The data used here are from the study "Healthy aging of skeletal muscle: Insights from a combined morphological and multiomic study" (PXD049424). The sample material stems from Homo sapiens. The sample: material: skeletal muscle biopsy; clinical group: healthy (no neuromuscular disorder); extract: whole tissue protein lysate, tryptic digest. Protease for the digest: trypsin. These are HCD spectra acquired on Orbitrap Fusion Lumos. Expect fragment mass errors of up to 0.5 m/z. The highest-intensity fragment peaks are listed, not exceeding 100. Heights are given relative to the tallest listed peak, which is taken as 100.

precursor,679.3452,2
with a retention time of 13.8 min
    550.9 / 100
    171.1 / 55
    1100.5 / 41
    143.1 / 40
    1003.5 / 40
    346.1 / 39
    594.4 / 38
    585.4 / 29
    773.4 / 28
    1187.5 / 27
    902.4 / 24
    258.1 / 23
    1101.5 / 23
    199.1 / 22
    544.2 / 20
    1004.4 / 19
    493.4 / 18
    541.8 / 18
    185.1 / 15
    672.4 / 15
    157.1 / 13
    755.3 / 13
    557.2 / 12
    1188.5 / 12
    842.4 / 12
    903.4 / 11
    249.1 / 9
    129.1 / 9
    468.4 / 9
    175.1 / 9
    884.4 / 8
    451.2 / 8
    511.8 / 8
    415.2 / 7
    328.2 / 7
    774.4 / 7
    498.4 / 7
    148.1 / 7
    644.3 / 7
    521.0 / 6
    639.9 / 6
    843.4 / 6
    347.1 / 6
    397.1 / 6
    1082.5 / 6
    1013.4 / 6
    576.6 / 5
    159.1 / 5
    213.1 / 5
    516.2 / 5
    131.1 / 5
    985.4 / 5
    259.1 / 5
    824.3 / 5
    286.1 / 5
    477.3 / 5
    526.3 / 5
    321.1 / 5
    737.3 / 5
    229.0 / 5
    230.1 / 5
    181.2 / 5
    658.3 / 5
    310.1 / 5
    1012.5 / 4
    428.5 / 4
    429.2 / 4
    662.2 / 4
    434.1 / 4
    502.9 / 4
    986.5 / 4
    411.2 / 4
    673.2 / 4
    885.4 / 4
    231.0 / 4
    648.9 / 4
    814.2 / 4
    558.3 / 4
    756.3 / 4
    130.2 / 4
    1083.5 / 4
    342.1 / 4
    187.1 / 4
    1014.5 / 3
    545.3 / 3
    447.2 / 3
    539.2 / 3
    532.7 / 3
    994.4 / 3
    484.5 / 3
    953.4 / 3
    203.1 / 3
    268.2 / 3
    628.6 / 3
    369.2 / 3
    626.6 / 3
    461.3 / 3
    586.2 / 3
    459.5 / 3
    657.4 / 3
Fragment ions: {"148.1": "y1+", "249.1": "y2+", "346.1": "y3+", "447.2": "y4+", "544.2": "y5+", "672.4": "y6+", "773.4": "y7+", "902.4": "y8+", "1003.5": "y9+", "1100.5": "y10+", "550.9": "y10++", "1187.5": "y11+", "594.4": "y11++", "171.1": "b2+", "258.1": "b3+", "1012.5": "b10+", "526.3": "y5-H2O+", "755.3": "y7-H2O+", "884.4": "y8-H2O+", "985.4": "y9-H2O+", "493.4": "y9-H2O++", "1082.5": "y10-H2O+", "541.8": "y10-H2O++", "994.4": "b10-H2O+", "143.1": "a2+", "658.3": "a7+", "585.4": "b6+ or y11-H2O++", "545.3": "y5+ isotope", "673.2": "y6+ isotope", "774.4": "y7+ isotope", "903.4": "y8+ isotope", "1004.4": "y9+ isotope", "1101.5": "y10+ isotope", "1188.5": "y11+ isotope"}
First choice: AVSPTETKPTPTE, 99%
Modifications: none
Formula: C58H96N14O23
Calculated mass: 1356.6773 Da
Intensity explained: 66%
Cleavages seen: 11 of 12
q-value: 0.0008
Source protein: Titin (TTN, Q8WZ42)
Protein's organism: Homo sapiens
Precursor neutral mass: 1356.676 Da
Cleavage: one end was not made by the enzyme
Order not fixed by the main ion series: A1-V2